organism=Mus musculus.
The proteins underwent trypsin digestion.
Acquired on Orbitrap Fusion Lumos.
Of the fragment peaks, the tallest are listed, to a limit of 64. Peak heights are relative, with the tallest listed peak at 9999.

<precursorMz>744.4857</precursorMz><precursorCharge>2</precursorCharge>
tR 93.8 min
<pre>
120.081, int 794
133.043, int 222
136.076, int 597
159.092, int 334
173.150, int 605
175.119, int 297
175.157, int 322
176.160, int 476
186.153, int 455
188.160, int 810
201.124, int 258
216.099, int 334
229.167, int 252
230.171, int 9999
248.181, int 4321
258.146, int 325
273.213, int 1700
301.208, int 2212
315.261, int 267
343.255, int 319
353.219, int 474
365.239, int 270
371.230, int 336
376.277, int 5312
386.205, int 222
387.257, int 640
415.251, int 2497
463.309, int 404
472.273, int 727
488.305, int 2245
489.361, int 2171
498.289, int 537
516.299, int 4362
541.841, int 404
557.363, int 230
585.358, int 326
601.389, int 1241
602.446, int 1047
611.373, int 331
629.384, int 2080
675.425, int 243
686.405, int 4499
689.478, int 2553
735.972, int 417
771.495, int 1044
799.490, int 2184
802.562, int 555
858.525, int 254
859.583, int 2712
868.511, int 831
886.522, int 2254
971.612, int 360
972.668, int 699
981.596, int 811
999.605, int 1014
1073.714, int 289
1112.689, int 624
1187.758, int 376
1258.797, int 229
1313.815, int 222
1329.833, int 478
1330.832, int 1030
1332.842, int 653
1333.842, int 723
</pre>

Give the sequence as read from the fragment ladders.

From precursor m/z 744.4857 and charge 2+, the neutral mass comes to 1486.957 Da.

y ions, from the C-terminus, starting at water plus a proton (19.018):
y1 376.277: +357.259 = K(+229.16)
y2 489.361: +113.084 = L/I
y3 602.446: +113.085 = L/I
y4 689.478: +87.032 = S
y5 802.562: +113.084 = L/I
y6 859.583: +57.021 = G
y7 972.668: +113.085 = L/I
y8 1073.714: +101.046 = T
y9 1187.758: +114.044 = N
From the end of the y ladder to the whole peptide (MH+): 300.21 = A with the terminal +229.16

Reading from the N-terminal end, the b series starts at a proton (1.007):
b1 301.208: +300.201 = A with the terminal +229.16
b2 415.251: +114.043 = N
b3 516.299: +101.048 = T
b4 629.384: +113.085 = L/I
b5 686.405: +57.021 = G
b6 799.490: +113.085 = L/I
b7 886.522: +87.032 = S
b8 999.605: +113.083 = L/I
b9 1112.689: +113.084 = L/I
Spacing between the final b ion and MH+ minus water: 357.26 = K(+229.16)

Sequence matched: [TMT6plex]-ANTIGISLIK[TMT6plex] (theoretical mass 1486.949 Da). Note that the steps do not separate L from I.

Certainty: 0.99
Fragment assignments:
y1	376.277
y2	489.361
y3	602.446
y4	689.478
y5	802.562
y6	859.583
y7	972.668
y8	1073.714
y9	1187.758
b1	301.208
b2	415.251
b3	516.299
b4	629.384
b5	686.405
b6	799.490
b7	886.522
b8	999.605
b9	1112.689
b3-H2O	498.289
b4-H2O	611.373
b7-H2O	868.511
b8-H2O	981.596
a1	273.213
a2	387.257
a3	488.305
a4	601.389
a6	771.495
a7	858.525
a8	971.612
parent-NH3²⁺	735.972
int. IS	201.124
int. NT	216.099
int. GIS	258.146
int. IGIS	371.230
int. NTIG	386.205
intact tag	230.171